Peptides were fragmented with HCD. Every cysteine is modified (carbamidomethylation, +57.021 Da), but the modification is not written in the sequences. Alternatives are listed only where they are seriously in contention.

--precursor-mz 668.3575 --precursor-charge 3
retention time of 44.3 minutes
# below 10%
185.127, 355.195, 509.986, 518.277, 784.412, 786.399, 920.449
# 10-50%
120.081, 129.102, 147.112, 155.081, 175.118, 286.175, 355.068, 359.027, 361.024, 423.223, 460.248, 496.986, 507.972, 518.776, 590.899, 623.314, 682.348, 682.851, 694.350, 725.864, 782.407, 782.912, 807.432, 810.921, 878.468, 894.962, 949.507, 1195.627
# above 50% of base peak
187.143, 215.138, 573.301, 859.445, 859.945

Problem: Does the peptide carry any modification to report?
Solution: No, none to report.

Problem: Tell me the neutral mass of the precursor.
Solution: The neutral mass is 2002.051 Da, from (m/z − 1.00728) × 3.

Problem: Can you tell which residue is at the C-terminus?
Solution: Lysine [K].

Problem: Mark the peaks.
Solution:
y1	147.112
y3	423.223
y12++	682.348
y13++	725.864
y14++	782.407
y15++	810.921
y16++	859.445
y16+++	573.301
y17++	894.962
b2	215.138
b3	286.175
y1-H2O	129.102
a2	187.143
int PG	155.081
int LA	185.127
int PGLS	355.195
immonium F	120.081
y12++ 13C	682.851
y14++ 13C	782.912
y16++ 13C	859.945

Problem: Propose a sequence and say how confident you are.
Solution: TLAPGLSPARPLFGSDFEK [secure, 99%]